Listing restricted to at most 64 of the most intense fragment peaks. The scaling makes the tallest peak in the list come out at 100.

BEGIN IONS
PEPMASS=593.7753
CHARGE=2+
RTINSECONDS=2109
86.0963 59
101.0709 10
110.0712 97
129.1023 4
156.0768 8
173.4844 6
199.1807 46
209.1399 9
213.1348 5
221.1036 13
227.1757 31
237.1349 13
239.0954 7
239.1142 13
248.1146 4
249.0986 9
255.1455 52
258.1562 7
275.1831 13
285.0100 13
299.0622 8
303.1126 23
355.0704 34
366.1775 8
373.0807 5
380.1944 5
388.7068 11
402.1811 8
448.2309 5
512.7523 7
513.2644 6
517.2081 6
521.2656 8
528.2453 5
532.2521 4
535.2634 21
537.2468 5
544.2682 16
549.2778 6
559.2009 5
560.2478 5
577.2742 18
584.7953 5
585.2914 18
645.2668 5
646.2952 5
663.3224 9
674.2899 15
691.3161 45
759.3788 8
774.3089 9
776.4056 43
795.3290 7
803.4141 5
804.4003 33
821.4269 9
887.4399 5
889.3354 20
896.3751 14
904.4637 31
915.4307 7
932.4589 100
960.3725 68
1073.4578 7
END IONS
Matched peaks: 86.0963 imm L/I, 101.0709 imm Q, 110.0712 imm H, 199.1807 a2, 227.1757 b2, 239.1142 y2-CH4SO, 303.1126 y2, 402.1811 y3, 517.2081 y4, 645.2668 y5, 774.3089 y6, 889.3354 y7, 896.3751 y8-CH4SO, 960.3725 y8, 1073.4578 y9
Putative IDs:
1. ILADEQDVHM(ox): 0.99
Modifications: oxidation on M10
Calculated mass: 1185.5336 Da
Intensity explained: 38%
Backbone bonds with an ion: 8 of 9
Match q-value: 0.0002
Source protein: Mitotic spindle assembly checkpoint protein MAD2B (MAD2L2, Q9UI95)
Protein positions: 172-181
Organism: Homo sapiens

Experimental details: This sample is of Homo sapiens origin. The sample: run type: fraction series; strain: SK-N-MC expressing HLA-A*02:01; material: cells; health: Ewing sarcoma; treatment: interferon gamma; dose: 100 IU/mL; time: 24 h; extract: HLA class I peptides (bb7.2 immunoprecipitation); fraction: 6. Measurement was carried out with no protease digestion. Instrument = Orbitrap Fusion; fragmentation = HCD.